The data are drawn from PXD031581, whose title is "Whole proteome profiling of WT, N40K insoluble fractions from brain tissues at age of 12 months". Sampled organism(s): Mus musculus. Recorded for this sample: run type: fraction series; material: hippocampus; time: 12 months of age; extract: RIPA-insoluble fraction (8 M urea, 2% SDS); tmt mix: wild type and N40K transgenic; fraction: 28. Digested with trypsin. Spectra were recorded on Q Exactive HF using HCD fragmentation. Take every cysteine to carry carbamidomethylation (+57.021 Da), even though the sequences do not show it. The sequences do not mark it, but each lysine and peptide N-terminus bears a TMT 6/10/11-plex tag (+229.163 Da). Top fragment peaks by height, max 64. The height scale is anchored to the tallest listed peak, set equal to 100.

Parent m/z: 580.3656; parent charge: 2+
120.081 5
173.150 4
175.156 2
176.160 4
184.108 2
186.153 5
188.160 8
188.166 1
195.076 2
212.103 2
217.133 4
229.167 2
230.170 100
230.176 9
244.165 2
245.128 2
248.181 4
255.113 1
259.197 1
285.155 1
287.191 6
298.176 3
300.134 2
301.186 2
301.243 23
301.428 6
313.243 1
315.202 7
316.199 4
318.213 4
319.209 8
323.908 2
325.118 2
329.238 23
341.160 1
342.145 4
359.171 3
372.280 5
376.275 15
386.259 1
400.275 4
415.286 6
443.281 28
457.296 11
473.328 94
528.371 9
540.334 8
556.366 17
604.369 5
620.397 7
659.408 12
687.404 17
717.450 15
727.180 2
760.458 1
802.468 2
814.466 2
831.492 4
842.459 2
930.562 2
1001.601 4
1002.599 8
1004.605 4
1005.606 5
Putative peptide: GLGVMPK (prob. 0.99)
Molecular formula: C47[13C]8H96N10[15N]2O12S
Monoisotopic mass: 1158.7200 Da
Precursor error: -2.9 ppm
Bond coverage: 6 of 6
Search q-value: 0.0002
Organism: Mus musculus
Precursor neutral mass: 1158.717 Da
Peak annotations: 230.170 tag ion, 259.197 a1, 287.191 b1, 372.280 a2, 376.275 y1, 400.275 b2, 457.296 b3, 473.328 y2, 528.371 a4, 556.366 b4, 604.369 y3, 659.408 a5, 687.404 b5, 760.458 y5